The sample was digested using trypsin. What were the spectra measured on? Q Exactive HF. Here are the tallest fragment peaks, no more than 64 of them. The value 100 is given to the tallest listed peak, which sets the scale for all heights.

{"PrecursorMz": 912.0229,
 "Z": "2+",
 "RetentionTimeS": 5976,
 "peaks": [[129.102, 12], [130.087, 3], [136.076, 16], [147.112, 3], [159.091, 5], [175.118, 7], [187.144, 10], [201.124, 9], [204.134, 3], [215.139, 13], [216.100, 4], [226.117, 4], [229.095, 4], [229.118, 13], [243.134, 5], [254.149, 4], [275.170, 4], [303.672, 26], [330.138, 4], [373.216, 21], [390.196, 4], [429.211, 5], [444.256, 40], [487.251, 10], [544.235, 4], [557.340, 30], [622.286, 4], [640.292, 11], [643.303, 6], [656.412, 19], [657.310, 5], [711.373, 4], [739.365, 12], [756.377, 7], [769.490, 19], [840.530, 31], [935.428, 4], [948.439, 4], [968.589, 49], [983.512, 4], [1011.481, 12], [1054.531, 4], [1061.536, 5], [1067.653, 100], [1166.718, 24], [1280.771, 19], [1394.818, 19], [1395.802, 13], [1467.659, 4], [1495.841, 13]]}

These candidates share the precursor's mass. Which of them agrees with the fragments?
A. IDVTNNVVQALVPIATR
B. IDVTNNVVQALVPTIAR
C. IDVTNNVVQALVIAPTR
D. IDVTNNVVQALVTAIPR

The answer is C, IDVTNNVVQALVIAPTR. The b and y ions that match come to 15 for A, 15 for B, 17 for C and 15 for D.

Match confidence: almost certain
Interpreted peaks: 175.118 y1; 373.216 y3; 444.256 y4; 557.340 y5; 656.412 y6; 769.490 y7; 840.530 y8; 968.589 y9; 1067.653 y10; 1166.718 y11; 1280.771 y12; 1394.818 y13; 1495.841 y14; 229.118 b2; 657.310 b6; 756.377 b7; 983.512 b9; 640.292 b6-NH3; 739.365 b7-NH3; 201.124 a2; 330.138 TNN internal; 429.211 VTNN internal